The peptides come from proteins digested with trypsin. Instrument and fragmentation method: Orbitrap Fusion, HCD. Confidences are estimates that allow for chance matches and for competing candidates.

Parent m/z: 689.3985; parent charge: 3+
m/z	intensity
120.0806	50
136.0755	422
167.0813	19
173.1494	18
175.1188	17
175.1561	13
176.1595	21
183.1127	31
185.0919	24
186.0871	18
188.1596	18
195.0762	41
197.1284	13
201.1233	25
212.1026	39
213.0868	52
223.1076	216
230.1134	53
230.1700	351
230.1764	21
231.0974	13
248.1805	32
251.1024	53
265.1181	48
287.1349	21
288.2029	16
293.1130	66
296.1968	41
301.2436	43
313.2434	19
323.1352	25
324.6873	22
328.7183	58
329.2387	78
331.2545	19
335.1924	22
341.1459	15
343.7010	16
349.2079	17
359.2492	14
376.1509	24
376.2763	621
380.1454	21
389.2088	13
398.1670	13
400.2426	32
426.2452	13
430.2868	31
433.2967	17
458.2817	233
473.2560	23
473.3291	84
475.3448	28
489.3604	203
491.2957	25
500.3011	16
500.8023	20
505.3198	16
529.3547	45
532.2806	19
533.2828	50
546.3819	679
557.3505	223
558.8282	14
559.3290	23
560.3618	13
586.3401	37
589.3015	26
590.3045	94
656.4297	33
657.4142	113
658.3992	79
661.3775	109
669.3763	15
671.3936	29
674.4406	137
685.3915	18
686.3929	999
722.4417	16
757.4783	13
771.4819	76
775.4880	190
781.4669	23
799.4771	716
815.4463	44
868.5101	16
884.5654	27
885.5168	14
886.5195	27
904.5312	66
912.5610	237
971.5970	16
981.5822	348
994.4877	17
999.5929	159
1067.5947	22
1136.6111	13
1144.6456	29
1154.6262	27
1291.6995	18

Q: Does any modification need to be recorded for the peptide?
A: Yes, it carries a TMT 6/10/11-plex tag on the N-terminus and a TMT 6/10/11-plex tag on K14.

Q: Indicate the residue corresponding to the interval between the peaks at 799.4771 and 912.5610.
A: Difference 113.0839, in line with leucine or isoleucine (L/I) (residue mass 113.0841).

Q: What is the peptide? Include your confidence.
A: [TMT6plex]-VEVELLSYETQGLK[TMT6plex]
Match probability: 99%
Runners-up: n/a

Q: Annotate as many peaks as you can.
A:
y1	376.2763
y2	489.3604
y3	546.3819
y4	674.4406
y5	775.4880
y6	904.5312
y7	1067.5947
y8	1154.6262
b1	329.2387
b2	458.2817
b3	557.3505
b4	686.3929
b5	799.4771
b6	912.5610
b7	999.5929
b9	1291.6995
y1-NH3	359.2492
y4-H2O	656.4297
y4-NH3	657.4142
y5-H2O	757.4783
y6-H2O	886.5195
y8-H2O	1136.6111
b5-H2O	781.4669
b7-H2O	981.5822
b8-H2O	1144.6456
a1	301.2436
a2	430.2868
a3	529.3547
a4	658.3992
a5	771.4819
a6	884.5654
a7	971.5970
internal-LS-H2O	183.1127
internal-QG	186.0871
internal-LS	201.1233
internal-TQ-H2O	212.1026
internal-ET-H2O	213.0868
internal-SY-CO	223.1076
internal-TQ	230.1134
internal-ET	231.0974
internal-SY	251.1024
internal-YE-CO	265.1181
internal-TQG	287.1349
internal-YE	293.1130
internal-SYE	380.1454
Y immonium	136.0755
cleaved tag	230.1700